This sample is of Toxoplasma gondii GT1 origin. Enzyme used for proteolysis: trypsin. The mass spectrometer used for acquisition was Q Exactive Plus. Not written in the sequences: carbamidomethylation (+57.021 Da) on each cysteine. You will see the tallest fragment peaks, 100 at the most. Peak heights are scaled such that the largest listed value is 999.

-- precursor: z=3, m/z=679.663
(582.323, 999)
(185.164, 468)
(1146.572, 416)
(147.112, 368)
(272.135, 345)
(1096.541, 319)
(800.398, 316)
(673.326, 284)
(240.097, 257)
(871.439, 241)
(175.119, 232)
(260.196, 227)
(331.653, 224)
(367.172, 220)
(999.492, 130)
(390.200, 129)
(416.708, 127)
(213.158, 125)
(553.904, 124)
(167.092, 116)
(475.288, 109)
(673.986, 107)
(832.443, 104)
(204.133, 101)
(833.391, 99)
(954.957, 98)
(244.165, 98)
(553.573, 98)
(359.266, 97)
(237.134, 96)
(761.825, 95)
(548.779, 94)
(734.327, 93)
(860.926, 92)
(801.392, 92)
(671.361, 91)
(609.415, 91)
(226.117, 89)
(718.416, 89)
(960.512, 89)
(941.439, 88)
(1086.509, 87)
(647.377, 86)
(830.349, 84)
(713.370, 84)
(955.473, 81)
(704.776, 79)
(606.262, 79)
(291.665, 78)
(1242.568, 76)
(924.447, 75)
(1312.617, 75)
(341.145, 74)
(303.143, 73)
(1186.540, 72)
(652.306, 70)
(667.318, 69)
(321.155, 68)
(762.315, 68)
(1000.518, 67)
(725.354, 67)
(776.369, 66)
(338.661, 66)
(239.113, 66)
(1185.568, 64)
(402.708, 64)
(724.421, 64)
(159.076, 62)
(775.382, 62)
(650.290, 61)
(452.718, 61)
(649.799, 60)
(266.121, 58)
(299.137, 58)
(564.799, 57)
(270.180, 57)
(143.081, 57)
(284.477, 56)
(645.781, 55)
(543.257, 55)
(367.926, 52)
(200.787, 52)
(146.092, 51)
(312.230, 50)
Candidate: GASTASLHSEPGAASMPGPSPK
Match confidence: near certain, 99%
Could also be: n/a
Modified residues: none | Formula: C85H137N25O31S | Calculated mass: 2035.9633 Da | Bond coverage: 11 of 21 | Order not shown by the fragments: G1-A2, S3-T4, A5-H8, S9-E10, G12-A13, P17-S20
Annotated peaks:
| m/z | ion |
|---|---|
| 582.323 | y6 |
| 147.112 | y1 |
| 1096.541 | y12 |
| 800.398 | y8 |
| 871.439 | y9 |
| 999.492 | y11 |
| 673.986 | precursor-NH3 3+ |
| 954.957 | y20 2+ |
| 244.165 | y2 |
| 548.779 | y12 2+ |
| 860.926 | y18 2+ |
| 226.117 | internal PGA |
| 941.439 | b10 |
| 713.370 | y7 |
| 291.665 | y6 2+ |
| 924.447 | y10-H2O |
| 1312.617 | y14 |
| 725.354 | b8 |
| 299.137 | b4-H2O |